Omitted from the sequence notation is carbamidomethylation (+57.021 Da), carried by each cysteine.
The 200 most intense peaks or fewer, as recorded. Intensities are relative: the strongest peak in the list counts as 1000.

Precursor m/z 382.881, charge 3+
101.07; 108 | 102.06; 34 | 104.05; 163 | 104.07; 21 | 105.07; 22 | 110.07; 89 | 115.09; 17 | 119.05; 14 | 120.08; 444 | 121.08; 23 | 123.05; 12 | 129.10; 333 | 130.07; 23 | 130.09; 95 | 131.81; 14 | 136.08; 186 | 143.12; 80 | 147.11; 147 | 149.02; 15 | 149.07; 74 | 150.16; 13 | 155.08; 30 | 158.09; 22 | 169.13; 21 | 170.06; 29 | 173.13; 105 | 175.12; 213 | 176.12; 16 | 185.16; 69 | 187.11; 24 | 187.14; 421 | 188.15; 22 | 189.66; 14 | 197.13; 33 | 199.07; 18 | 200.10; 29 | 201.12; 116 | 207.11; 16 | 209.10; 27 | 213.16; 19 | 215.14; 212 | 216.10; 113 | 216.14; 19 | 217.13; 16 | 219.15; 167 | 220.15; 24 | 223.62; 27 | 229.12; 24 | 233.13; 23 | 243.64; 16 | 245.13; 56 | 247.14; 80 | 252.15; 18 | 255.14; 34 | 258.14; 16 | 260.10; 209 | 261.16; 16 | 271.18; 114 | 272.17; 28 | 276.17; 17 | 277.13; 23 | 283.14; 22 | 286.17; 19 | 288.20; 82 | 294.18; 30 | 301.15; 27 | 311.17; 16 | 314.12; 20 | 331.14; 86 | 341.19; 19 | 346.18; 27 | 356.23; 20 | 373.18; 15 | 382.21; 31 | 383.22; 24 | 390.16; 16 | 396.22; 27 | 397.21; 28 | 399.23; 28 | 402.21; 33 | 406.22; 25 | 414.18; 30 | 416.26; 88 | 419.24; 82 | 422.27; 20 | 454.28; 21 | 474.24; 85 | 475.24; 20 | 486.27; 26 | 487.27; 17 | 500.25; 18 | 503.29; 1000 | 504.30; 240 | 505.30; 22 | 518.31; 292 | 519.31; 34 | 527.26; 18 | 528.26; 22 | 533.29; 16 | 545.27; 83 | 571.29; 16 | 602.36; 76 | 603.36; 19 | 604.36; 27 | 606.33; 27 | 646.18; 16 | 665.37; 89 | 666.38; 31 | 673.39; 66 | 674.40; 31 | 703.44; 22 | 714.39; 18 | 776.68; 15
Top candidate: TIMQAVSQIR, secure, 99%
Modified residues: none
Chemical formula: C48H87N15O15S
Theoretical neutral mass: 1145.6227 Da
Matched intensity: 49%
Backbone bonds with an ion: 8 of 9
From protein: Tektin-4 (TEKT4, Q8WW24)
Location: 181-190
Measured neutral mass: 1145.621 Da
Order not shown by the fragments: T1-I2
Assignments:
503.29 y_4+
187.14 a_2+
504.30 y_4+ isotope
175.12 y_1+
215.14 b_2+
260.10 internal MQ
104.05 immonium M
271.18 y_2-NH3+
216.10 internal SQ
101.07 immonium Q
416.26 y_3+
331.14 internal MQA
474.24 b_4+
545.27 b_5+
288.20 y_2+
602.36 y_5+
673.39 y_6+
197.13 b_2-H2O+
674.40 y_6+ isotope
200.10 internal QA
399.23 y_3-NH3+
346.18 b_3+
486.27 y_4-NH3+
187.11 internal VS
188.15 a_2+ isotope
505.30 y_4+ 2nd isotope
158.09 y_1-NH3+
603.36 y_5+ isotope
216.14 b_2+ isotope
527.26 b_5-H2O+
252.15 y_4++
487.27 y_4-NH3+ isotope
258.14 internal AVS
243.64 y_4-NH3++
176.12 y_1+ isotope

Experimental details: Sample origin: Homo sapiens. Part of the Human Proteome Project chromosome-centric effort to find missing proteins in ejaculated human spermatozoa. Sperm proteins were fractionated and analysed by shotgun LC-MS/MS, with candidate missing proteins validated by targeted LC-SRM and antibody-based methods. The sample: material: ejaculated spermatozoa. The digestion used trypsin. Fragmentation was carried out by HCD.